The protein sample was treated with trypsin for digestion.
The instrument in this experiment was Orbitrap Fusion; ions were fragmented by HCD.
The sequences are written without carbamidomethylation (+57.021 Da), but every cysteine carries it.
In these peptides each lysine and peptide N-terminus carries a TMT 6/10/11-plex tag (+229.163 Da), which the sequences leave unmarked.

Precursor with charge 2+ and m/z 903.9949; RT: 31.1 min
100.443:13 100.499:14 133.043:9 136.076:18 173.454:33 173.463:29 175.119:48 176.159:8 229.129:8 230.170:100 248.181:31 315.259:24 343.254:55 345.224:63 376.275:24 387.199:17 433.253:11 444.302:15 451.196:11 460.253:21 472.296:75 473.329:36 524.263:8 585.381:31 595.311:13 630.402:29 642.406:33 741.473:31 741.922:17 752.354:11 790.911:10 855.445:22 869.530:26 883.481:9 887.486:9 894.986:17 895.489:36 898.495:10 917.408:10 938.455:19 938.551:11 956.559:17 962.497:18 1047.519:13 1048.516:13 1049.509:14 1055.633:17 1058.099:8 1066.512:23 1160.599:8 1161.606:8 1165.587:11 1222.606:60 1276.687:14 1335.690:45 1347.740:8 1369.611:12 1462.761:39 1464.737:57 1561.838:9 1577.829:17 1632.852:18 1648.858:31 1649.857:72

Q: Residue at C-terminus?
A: R = arginine.

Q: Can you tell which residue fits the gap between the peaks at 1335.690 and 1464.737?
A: The observed gap, 129.047, agrees with the residue mass of glutamate (E), 129.043.

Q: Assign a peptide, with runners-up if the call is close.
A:
1) LEIGVQSVYEDVAR, 99%

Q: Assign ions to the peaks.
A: 230.170 (tag ion), 472.296 (b2), 345.224 (y3), 1222.606 (y11), 1464.737 (y13), 343.254 (b1), 175.119 (y1), 1335.690 (y12), 1462.761 (b11), 895.489 (parent-NH3++), 642.406 (b4), 585.381 (b3), 741.473 (b5), 869.530 (b6), 315.259 (a1), 1066.512 (y9), 460.253 (y4), 938.455 (y8), 136.076 (Y immonium), 1632.852 (b13), 1055.633 (b8), 956.559 (b7), 894.986 (parent-H2O++), 444.302 (a2), 1048.516 (y9-H2O), 752.354 (y6), 1165.587 (y10), 938.551 (b7-H2O), 1561.838 (b12), 1347.740 (b10), 229.129 (y2-NH3)